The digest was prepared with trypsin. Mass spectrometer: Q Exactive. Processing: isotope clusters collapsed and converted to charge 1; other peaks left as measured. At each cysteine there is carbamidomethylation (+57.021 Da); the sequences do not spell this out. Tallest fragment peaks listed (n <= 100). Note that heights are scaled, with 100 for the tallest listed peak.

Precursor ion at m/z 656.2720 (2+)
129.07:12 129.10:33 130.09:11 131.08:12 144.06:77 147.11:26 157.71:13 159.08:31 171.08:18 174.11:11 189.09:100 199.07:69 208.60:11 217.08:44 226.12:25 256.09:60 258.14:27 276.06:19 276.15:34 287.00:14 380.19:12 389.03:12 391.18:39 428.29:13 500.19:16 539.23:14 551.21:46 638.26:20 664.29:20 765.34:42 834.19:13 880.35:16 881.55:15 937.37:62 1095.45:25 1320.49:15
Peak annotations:
129.10	y_1-H2O
130.09	y_1-NH3
131.08	internal TG-CO
147.11	y_1
159.08	internal TG
189.09	a_2
199.07	b_2-H2O
217.08	b_2
256.09	b_3-H2O
258.14	y_2-H2O
276.06	internal CD
276.15	y_2
391.18	y_3
539.23	y_10-H2O++
551.21	y_4
664.29	y_5
765.34	y_6
880.35	y_7
937.37	y_8
1095.45	y_10
Candidates:
1. DTGTGDTLCDEK	very strong
Formula: C50H82N14O25S | Share of listed intensity explained: 71% | Cleavages seen: 9 of 11 | Measured neutral mass: 1310.529 Da | Stretches of unproven order: D1-T2, G3-T4